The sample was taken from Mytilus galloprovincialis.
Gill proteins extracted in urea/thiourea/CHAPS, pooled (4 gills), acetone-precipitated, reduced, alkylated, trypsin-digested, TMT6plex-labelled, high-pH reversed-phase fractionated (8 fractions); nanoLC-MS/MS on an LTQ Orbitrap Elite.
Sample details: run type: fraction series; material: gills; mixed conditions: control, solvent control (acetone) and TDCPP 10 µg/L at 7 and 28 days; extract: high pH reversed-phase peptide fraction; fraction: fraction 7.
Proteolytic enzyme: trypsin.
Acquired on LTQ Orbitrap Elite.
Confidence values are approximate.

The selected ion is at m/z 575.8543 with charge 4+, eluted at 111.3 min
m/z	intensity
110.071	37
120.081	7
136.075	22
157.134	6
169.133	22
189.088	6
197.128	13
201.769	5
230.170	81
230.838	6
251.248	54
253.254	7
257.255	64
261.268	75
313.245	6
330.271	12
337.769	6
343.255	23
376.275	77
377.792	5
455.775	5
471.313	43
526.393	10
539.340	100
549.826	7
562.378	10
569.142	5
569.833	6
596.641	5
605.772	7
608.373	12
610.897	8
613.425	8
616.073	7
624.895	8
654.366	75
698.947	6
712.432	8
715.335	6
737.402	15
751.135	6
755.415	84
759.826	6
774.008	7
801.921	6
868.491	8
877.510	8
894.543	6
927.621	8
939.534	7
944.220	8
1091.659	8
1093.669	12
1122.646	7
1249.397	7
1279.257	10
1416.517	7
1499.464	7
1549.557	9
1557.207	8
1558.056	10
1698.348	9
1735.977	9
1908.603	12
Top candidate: [TMT6plex]-LQHSK[TMT6plex]PVIALTDYK[TMT6plex] (firm, 99%)
Molecular formula: C98[13C]12H181N22[15N]3O27 | Precursor mass error: +0.4 ppm | Share of listed intensity explained: 54% | Backbone bonds with an ion: 10 of 13 | Protein: SH3 domain-containing protein (MGAL_10B073607, A0A8B6HA24) | Protein positions: 319-332 | Species: Mytilus galloprovincialis | Neutral mass: 2299.388 Da | Order taken from the database: S4-V7
Fragment assignments: 110.071 = immonium H, 136.075 = immonium Y, 169.133 = int PV-28, 197.128 = int PV, 230.170 = whole tag, 343.255 = b1, 376.275 = y1, 471.313 = b2, 539.340 = y2, 608.373 = b3, 624.895 = b7(2+), 654.366 = y3, 737.402 = y4-18, 755.415 = y4, 868.491 = y5, 939.534 = y6